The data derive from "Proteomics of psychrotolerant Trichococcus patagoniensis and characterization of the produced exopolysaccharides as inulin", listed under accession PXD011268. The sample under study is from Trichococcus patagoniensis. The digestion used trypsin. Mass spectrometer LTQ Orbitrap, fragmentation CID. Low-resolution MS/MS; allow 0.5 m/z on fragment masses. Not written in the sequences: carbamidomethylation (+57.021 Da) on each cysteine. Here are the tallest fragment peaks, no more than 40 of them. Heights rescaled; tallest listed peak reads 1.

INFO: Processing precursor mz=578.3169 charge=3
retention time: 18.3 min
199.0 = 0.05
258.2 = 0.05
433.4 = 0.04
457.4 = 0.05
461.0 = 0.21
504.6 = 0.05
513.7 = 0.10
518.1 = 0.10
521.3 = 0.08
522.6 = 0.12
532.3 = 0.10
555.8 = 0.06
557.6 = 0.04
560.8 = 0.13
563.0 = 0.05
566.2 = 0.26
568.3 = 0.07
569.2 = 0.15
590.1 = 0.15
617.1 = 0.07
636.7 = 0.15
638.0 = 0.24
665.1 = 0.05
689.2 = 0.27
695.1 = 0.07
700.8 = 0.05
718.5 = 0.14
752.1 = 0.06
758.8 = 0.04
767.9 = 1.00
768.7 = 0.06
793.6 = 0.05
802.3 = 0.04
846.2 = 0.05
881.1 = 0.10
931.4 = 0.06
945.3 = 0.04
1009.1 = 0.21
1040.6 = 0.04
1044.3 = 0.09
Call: VVVTKDSTTIVEGAGEK (prob. 99%)
Mods: none; Monoisotopic mass: 1731.9254 Da; Bonds covered: 8 of 16; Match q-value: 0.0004; Protein: Chaperonin GroEL (groEL, A0A2T5I8C0); Position in protein: 321-337; Protein's organism: Trichococcus patagoniensis; Residues the ladder does not order: T4-T9, G15-K17
Peak assignments:
461.0 y5
590.1 y6
689.2 y7
802.3 y8
718.5 y14(2+)
767.9 y15(2+)
199.0 b2
931.4 b9
1044.3 b10
522.6 b10(2+)
636.7 b12(2+)
665.1 b13(2+)
700.8 b14(2+)
758.8 y15-18(2+)
513.7 b10-18(2+)